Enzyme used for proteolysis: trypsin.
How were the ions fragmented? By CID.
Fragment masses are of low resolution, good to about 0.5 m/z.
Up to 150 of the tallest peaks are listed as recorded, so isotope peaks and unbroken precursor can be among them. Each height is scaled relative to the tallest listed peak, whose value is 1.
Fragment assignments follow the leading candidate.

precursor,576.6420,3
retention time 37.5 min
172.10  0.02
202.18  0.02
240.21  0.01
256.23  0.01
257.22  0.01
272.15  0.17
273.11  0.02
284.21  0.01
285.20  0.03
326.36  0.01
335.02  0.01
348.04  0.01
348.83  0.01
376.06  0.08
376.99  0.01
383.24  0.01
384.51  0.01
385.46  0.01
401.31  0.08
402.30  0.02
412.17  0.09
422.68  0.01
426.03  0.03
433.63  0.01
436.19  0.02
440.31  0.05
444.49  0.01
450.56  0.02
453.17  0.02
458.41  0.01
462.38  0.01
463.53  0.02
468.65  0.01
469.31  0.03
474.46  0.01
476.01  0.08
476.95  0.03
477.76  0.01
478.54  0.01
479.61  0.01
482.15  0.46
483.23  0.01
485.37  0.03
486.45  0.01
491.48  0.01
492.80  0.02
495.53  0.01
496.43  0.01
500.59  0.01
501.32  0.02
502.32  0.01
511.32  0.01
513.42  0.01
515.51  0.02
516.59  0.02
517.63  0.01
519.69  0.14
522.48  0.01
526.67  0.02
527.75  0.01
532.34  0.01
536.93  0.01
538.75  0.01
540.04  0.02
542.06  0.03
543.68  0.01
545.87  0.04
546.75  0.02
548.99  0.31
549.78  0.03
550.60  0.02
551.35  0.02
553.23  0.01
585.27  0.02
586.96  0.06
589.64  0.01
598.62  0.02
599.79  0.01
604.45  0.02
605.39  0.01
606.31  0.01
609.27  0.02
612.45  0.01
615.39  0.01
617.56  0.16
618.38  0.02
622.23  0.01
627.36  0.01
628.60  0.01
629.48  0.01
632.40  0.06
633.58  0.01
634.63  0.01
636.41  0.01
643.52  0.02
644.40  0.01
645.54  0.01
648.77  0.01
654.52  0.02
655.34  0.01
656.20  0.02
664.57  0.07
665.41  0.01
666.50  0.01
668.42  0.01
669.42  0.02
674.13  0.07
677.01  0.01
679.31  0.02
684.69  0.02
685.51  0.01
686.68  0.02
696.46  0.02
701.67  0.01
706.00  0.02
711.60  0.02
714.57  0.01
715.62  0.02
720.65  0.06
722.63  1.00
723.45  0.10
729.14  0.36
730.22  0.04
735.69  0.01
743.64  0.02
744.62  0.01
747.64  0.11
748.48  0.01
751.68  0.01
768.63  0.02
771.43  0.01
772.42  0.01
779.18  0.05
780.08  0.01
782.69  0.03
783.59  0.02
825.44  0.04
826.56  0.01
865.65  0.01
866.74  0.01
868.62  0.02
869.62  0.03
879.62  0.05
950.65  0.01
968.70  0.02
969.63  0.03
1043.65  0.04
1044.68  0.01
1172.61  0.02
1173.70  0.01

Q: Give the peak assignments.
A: 172.10 is b2, 272.15 is y2, 285.20 is b3, 401.31 is y3, 402.30 is y3 M+1, 412.17 is y10 3+, 476.01 is y12-H2O 3+, 482.15 is y12 3+, 519.69 is y13 3+, 548.99 is y9 2+, 617.56 is y10 2+, 632.40 is b6, 633.58 is b6 M+1, 664.57 is b12 2+, 674.13 is y11 2+, 722.63 is y12 2+, 729.14 is b13 2+, 779.18 is y13 2+

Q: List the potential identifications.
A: GNLPLHPVRVEDEPR [firm, 99%]